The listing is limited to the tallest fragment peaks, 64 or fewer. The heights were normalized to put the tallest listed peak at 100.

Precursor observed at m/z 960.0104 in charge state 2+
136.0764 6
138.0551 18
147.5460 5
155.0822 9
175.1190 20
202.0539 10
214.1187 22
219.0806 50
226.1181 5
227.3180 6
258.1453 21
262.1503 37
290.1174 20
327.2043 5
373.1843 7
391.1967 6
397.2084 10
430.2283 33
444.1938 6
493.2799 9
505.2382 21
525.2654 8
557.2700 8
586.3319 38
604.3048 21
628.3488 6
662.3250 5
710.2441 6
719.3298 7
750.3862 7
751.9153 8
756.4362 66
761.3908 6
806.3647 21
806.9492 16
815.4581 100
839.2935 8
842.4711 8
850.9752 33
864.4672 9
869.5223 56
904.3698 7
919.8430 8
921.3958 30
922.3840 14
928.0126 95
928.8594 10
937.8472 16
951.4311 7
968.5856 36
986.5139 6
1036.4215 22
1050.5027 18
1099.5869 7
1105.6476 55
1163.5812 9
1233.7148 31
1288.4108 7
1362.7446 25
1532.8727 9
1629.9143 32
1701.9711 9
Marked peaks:
- 430.2283: y4
- 586.3319: y5 +R
- 756.4362: y7 +GI
- 869.5223: y8 +I
- 968.5856: y9 +V
- 1105.6476: y10 +H
- 1233.7148: y11 +Q
- 1362.7446: y12 +E
- 1532.8727: y14 +GL
- 1629.9143: y15 +P
- 815.4581: y15(2+)
- 850.9752: y16(2+) +A
- 219.0806: b2 +AM(+15.99)
- 290.1174: b3 +A
- 444.1938: b5 +PG
- 557.2700: b6 +L
- 951.4311: b9 +EQH
- 1050.5027: b10 +V
- 1163.5812: b11 +I
- 258.1453: y2-H2O
- 806.9492: y15-NH3(2+)
- 842.4711: y16-NH3(2+)
- 155.0822: b2-CH4SO
- 226.1181: b3-CH4SO
- 493.2799: b6-CH4SO
- 1099.5869: b11-CH4SO
- 928.0126: prec-CH4SO(2+)
- 397.2084: internal PGLE
- 525.2654: internal PGLEQ
- 662.3250: internal PGLEQH
Candidate peptides:
1. AM(+15.99)APGLEQHVIGIRPGEK | 0.99
Monoisotopic mass: 1918.0095 Da
Precursor error: -1.7 ppm
Share of listed intensity explained: 68%
Cleavages seen: 12 of 17
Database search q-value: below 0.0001
Source protein: Polysaccharide biosynthesis protein CapD (Pden_0093, A1AY66)
Species: Paracoccus denitrificans
Observed mass: 1918.006 Da

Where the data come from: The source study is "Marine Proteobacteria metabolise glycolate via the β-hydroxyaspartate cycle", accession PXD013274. Species sampled: Paracoccus denitrificans PD1222. The sample: strain: PD1222; material: cells; time: mid-exponential phase; extract: SDS lysate, tryptic peptides (SP3). The proteins had been digested by trypsin. Instrument for these spectra: Q Exactive.